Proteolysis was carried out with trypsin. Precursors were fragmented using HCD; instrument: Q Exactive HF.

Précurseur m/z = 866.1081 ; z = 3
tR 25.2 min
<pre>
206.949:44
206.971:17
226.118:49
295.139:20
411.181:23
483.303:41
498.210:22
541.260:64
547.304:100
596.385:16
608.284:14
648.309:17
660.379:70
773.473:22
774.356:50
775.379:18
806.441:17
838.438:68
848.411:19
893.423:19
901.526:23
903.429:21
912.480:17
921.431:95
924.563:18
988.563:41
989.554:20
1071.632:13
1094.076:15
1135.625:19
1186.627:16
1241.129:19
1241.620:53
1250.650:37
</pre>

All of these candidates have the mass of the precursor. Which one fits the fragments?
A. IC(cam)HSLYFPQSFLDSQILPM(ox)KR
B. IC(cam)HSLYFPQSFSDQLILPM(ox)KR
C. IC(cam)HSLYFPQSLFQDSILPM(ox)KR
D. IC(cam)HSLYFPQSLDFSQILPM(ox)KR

Best fit: D
b and y ions matched to peaks: 11 for A, 8 for B, 9 for C and 13 for D.

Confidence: 0.99
Assignments: y4 547.304, y5 660.379, y6 773.473, y7 901.526, y8 988.563, y9 1135.625, y10 1250.650, y14^2 838.438, b3 411.181, b4 498.210, b6 774.356, b7 921.431, b14^2 848.411, y4-64 483.303, y5-64 596.385, y8-64 924.563, y9-64 1071.632, y14-64^2 806.441, b7-18 903.429, b10-18^2 608.284, int PQ 226.118, int PQSLD 541.260